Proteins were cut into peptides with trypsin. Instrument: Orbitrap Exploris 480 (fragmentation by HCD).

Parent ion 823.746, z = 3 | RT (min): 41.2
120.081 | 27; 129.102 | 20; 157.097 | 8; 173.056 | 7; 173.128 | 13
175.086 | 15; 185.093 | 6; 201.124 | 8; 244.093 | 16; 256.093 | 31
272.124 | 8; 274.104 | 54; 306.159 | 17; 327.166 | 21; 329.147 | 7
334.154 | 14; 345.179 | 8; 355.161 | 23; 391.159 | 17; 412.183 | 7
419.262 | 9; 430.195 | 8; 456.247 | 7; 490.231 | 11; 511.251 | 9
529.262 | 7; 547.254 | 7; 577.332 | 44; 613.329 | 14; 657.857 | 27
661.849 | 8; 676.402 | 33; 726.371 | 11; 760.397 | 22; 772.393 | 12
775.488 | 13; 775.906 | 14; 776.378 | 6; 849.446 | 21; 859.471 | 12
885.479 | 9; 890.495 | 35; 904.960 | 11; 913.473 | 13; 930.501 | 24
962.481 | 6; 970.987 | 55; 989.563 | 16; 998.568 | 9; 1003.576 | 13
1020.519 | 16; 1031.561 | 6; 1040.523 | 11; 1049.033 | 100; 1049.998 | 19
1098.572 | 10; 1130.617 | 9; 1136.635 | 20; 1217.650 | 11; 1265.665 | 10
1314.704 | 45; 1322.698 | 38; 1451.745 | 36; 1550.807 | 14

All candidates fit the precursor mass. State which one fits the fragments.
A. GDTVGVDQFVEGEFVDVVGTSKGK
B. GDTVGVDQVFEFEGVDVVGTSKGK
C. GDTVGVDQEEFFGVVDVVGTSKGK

The peptide is GDTVGVDQFVEGEFVDVVGTSKGK (A). The b and y ion matches total 23 for A, 19 for B and 15 for C.

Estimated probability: 99%
Matched peaks: 419.26 y_4, 577.33 y_6, 676.40 y_7, 890.50 y_9, 989.56 y_10, 1136.64 y_11, 1265.67 y_12, 1322.70 y_13, 661.85 y_13++, 1451.75 y_14, 726.37 y_14++, 1550.81 y_15, 775.91 y_15++, 849.45 y_16++, 913.47 y_17++, 970.99 y_18++, 1020.52 y_19++, 1049.03 y_20++, 1098.57 y_21++, 173.06 b_2, 274.10 b_3, 430.20 b_5, 529.26 b_6, 129.10 y_1-H2O, 904.96 y_17-NH3++, 962.48 y_18-NH3++, 1040.52 y_20-NH3++, 256.09 b_3-H2O, 355.16 b_4-H2O, 412.18 b_5-H2O, 511.25 b_6-H2O, 157.10 internal-VG, 173.13 internal-TV-CO, 201.12 internal-TV, 244.09 internal-DQ, 272.12 internal-GVD, 345.18 internal-VGTS, 391.16 internal-DQF, 490.23 internal-VDQF, 120.08 imm(F)